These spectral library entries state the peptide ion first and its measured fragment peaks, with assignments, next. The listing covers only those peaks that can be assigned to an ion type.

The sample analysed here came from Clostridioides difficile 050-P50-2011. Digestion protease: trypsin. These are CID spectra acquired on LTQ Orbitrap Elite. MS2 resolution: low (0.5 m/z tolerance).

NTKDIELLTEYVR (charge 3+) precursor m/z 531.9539
381.88: 136 = y6-H2O++
407.94: 126 = b7++
437.35: 252 = y3
464.48: 389 = b8++
514.51: 1000 = b9++
566.34: 224 = y4
567.46: 58 = y4 13C
570.42: 151 = b10-H2O++
661.00: 134 = b11++
667.31: 613 = y5
668.44: 105 = y5 13C
701.48: 266 = b6 or b12-H2O++
780.51: 117 = y6
814.48: 280 = b7
815.44: 84 = b7 13C
927.58: 69 = b8
Match probability: 0.99

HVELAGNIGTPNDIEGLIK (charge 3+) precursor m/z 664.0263
496.99: 395 = b10++
550.26: 252 = b5 or y10++
559.37: 226 = y5
721.36: 686 = b7
756.70: 329 = y15++
812.78: 1000 = y16++
817.38: 922 = b8-NH3
834.31: 494 = b8
835.25: 287 = b8 13C
865.90: 384 = b17++
901.58: 654 = y8
992.54: 230 = b10
998.53: 275 = y9
Match probability: 0.99

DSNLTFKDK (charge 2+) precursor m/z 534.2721
175.11: 37 = a2
203.09: 35 = b2
262.06: 123 = y2
299.18: 33 = b3-H2O
317.08: 110 = b3
390.23: 53 = y3
430.29: 93 = b4
433.42: 283 = y7++
468.02: 116 = y8-H2O++
476.91: 1000 = y8++
513.19: 91 = b5-H2O
525.10: 808 = precursor-H2O++
620.31: 127 = y5-H2O
621.47: 49 = y5-H2O 13C
638.40: 583 = y5
639.42: 213 = y5 13C
678.33: 37 = b6
751.44: 142 = y6
752.49: 72 = y6 13C
865.55: 109 = y7
866.55: 30 = y7 13C
903.53: 29 = b8-H2O
921.55: 141 = b8
922.47: 57 = b8 13C
Match probability: 0.99

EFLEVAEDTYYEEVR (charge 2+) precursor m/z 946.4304
532.40: 196 = y4
600.43: 149 = b5-H2O
618.40: 120 = b5
689.45: 138 = b6
695.31: 372 = y5
696.45: 217 = y5 13C
818.37: 153 = b7
858.44: 225 = y6
859.43: 111 = y6 13C
959.56: 272 = y7
1034.62: 149 = b9
1056.59: 136 = y8-H2O
1074.57: 351 = y8
1203.65: 484 = y9
1204.54: 340 = y9 13C
1274.63: 1000 = y10
1275.68: 692 = y10 13C
1373.76: 137 = y11
1502.76: 156 = y12
Match probability: 0.99